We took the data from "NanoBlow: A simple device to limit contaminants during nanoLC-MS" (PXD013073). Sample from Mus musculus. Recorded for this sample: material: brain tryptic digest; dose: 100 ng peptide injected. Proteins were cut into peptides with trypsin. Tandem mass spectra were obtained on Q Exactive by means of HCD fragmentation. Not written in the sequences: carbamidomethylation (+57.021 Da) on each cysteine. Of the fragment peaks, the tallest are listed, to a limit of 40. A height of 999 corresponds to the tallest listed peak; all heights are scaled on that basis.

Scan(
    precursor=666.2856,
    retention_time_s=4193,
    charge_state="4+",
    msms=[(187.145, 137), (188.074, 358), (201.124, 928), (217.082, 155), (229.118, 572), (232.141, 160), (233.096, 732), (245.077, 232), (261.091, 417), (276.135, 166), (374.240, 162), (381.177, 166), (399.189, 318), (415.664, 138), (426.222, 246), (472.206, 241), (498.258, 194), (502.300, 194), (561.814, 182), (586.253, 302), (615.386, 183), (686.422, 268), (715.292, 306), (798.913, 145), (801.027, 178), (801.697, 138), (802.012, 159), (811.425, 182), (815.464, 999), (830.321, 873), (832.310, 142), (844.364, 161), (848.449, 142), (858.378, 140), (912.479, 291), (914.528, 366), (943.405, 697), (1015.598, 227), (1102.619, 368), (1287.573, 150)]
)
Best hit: MEDEEELAHQ(+0.98)YETIIDECGHGR [about even, 50%]; or MEDEEELAHQYETIIDECGHGR at M+1 [less likely, 25%]; or other [less likely, 25%]
Measured neutral mass: 2661.113 Da
Peaks accounted for under the best match:
- y2, 232.14
- a2, 233.10
- b2, 261.09
- y7²⁺, 415.66
- y4, 426.22
- y8²⁺, 472.21
- y5, 586.25
- y6, 715.29
- y7, 830.32
- y21³⁺, 844.36
- y14²⁺, 858.38
- y8, 943.41